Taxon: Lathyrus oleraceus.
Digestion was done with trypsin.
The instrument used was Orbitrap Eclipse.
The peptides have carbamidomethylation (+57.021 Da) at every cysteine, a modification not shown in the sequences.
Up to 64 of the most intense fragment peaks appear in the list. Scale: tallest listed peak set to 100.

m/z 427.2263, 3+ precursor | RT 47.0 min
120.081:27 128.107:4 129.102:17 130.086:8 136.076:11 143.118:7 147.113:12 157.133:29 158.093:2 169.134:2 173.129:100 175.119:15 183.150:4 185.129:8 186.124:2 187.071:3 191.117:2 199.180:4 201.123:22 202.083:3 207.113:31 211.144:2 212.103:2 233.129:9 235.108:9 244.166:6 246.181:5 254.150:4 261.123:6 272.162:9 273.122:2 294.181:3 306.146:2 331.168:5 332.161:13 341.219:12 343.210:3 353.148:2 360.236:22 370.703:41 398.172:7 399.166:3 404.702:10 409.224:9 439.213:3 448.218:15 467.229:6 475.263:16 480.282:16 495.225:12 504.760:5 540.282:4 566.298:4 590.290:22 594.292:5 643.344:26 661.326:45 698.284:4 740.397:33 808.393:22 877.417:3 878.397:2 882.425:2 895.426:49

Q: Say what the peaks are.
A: y1 +R (175.119), y3 +GK (360.236), y4 +D (475.263), y5 +D (590.290), y6 +A (661.326), y6(2+) (331.168), y7 +F (808.393), y7(2+) (404.702), y8 +S (895.426), y8(2+) (448.218), y9(2+) +L (504.760), y10(2+) +A (540.282), b2 +SL (201.123), b3 +A (272.162), y1-17 (158.093), y3-17 (343.210), y8-18 (877.417), y8-17 (878.397), y8-18(2+) (439.213), b3-18 (254.150), a2 (173.129), a3 (244.166), internal LA-28 (157.133), internal LA (185.129), internal GK (186.124), internal AD (187.071), internal SF-28 (207.113), internal SF (235.108), internal SFA (306.146), imm. F (120.081)

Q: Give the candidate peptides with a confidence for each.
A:
#1 SLALSFADDGKR [confident]